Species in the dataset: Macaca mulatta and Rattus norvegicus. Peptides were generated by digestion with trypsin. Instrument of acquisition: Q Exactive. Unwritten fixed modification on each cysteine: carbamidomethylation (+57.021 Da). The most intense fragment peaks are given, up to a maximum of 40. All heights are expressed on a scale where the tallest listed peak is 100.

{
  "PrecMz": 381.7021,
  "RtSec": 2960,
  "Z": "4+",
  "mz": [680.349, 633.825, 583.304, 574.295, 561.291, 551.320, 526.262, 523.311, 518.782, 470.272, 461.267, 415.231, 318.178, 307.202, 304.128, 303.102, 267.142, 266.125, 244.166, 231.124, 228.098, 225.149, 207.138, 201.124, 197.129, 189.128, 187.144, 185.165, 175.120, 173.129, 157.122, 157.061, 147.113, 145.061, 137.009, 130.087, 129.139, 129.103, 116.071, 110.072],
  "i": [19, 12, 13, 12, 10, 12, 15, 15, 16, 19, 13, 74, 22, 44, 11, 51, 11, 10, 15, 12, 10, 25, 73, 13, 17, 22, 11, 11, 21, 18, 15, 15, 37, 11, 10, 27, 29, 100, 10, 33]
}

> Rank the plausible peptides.
1. IGSTEN[Deamidated]LKHQPGGGK: confident

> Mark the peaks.
110.072 is Imm-H; 129.103 is y1-H2O; 130.087 is y1-NH3; 147.113 is y1; 318.178 is y4; 415.231 is y5; 461.267 is y9^2; 518.782 is y10^2; 526.262 is y6-NH3; 574.295 is y11-H2O^2; 583.304 is y11^2; 633.825 is y12^2; 680.349 is y7